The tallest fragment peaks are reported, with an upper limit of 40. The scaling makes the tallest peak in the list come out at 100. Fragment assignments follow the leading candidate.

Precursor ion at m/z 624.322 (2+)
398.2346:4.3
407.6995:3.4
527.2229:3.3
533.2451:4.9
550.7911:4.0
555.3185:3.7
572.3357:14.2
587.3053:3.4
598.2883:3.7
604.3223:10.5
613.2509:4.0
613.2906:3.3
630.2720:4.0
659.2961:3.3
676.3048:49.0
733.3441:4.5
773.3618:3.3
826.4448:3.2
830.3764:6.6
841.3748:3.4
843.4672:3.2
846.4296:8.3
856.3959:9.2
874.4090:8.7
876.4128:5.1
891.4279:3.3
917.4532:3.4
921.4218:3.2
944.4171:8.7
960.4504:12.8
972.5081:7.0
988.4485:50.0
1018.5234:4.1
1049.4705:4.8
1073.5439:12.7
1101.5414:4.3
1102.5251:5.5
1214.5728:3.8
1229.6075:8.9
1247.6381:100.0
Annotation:
* 572.3357 = y5
* 843.4672 = y7 +RD
* 972.5081 = y8 +E
* 550.7911 = y9^2 +Q
* 676.3048 = b5
* 773.3618 = b6 +P
* 874.4090 = b7 +T
* 988.4485 = b8 +N
* 1101.5414 = b9 +I
* 555.3185 = y5-NH3
* 826.4448 = y7-NH3
* 856.3959 = b7-H2O
* 960.4504 = a8
* 1073.5439 = a9
* 1247.6381 = p
Call: FQERDPTNIK (confidence 99%)
PTMs: none
Elemental formula: C54H86N16O18
Calculated monoisotopic mass: 1246.6306 Da
Bonds covered: 8 of 9
Neutral mass: 1246.629 Da
Residues the ladder does not order: R4-D5

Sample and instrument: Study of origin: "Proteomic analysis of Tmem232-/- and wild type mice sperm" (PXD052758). The sample derives from Mus musculus. Experimental condition: material: sperm from caudal epididymis; time: 8 weeks old; multiplexed genotypes: Tmem232 knockout and wild type. The sample was digested using trypsin. MS/MS acquired on timsTOF Pro. The peak lists were processed by MaxQuant, which moves fragments of known charge to their 1+ m/z.